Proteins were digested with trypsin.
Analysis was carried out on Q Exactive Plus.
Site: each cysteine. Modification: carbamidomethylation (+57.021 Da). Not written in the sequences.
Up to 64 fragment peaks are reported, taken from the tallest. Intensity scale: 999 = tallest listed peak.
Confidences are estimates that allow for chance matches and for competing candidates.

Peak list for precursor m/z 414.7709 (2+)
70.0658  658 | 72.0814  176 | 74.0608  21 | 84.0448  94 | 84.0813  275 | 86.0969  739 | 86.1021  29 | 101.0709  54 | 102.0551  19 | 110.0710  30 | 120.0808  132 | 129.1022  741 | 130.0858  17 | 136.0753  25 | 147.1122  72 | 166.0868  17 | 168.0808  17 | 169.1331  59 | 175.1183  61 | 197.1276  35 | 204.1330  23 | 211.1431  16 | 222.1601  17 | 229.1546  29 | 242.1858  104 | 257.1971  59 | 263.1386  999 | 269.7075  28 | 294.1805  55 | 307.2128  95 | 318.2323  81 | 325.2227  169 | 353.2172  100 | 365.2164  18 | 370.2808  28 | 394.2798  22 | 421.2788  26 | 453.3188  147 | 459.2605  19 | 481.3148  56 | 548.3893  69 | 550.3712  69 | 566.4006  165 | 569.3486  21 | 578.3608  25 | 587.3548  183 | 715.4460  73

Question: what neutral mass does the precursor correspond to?
Using (m/z − 1.00728) × 2, the mass is 827.527 Da.

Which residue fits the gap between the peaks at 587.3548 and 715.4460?
Observed 128.0912, residue mass 128.0950, matched to lysine (K).

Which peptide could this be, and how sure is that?
LKKPVPF (confidence 95%)

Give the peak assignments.
166.0868 (y1); 263.1386 (y2); 459.2605 (y4); 587.3548 (y5); 294.1805 (y5^2); 715.4460 (y6); 242.1858 (b2); 370.2808 (b3); 566.4006 (b5); 548.3893 (b5-H2O); 169.1331 (PV-CO internal); 197.1276 (PV internal); 257.1971 (KK internal); 325.2227 (KPV internal); 453.3188 (KKPV internal); 70.0658 (imm(P)); 72.0814 (imm(V)); 84.0813 (imm(K-NH3)); 86.0969 (imm(L/I)); 120.0808 (imm(F))